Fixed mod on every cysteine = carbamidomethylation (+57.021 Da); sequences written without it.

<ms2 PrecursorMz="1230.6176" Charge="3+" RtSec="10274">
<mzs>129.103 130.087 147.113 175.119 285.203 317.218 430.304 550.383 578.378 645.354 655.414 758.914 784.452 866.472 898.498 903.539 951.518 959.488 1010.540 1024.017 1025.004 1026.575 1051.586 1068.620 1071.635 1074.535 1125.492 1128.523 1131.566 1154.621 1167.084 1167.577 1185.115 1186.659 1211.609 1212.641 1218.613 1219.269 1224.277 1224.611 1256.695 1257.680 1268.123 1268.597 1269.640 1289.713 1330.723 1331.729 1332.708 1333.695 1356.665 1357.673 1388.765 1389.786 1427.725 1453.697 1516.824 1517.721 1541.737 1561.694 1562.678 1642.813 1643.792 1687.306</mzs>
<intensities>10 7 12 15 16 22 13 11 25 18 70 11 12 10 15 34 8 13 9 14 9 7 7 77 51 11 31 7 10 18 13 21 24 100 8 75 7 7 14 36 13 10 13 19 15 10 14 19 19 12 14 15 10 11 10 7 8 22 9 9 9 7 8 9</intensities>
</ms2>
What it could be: {"RKPPVPLDWAEVQSQGEETNASDQQNEPQLGLK at M+1": "strong, 90%"}
Calculated mass: 3687.8129 Da
Share of listed intensity explained: 49%
Cleavages seen: 21 of 32
Protein match: SUMO-activating enzyme subunit 2 (UBA2, Q9UBT2)
Location: 276-308
Protein's organism: Homo sapiens
Measured neutral mass: 3688.831 Da (M+1 peak)
Order not fixed by the main ion series: R1-K2, P3-V5, P6-D8, W9-E11, S14-Q15, G16-E17, P28-Q29, G31-L32
Peaks accounted for:
147.11: y(1)
317.22: y(3)
430.30: y(4)
655.41: y(6)
784.45: y(7)
898.50: y(8)
1026.58: y(9)
1154.62: y(10)
1269.64: y(11)
1356.67: y(12)
1427.73: y(13)
1541.74: y(14)
1642.81: y(15)
285.20: b(2)
578.38: b(5)
903.54: b(8)
1289.71: b(11)
645.35: b(11)++
1388.77: b(12)
1516.82: b(13)
758.91: b(13)++
866.47: b(15)++
959.49: b(17)++
1024.02: b(18)++
1074.54: b(19)++
1131.57: b(20)++
1167.08: b(21)++
1268.12: b(23)++
1517.72: b(27)++
129.10: y(1)-H2O
130.09: y(1)-NH3
550.38: a(5)
1224.28: precursor-H2O+++
1224.61: precursor-NH3+++
1167.58: b(21)++ isotope
1357.67: y(12) isotope

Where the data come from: Taxon: Homo sapiens. Protease used: trypsin. Ions fragmented via HCD.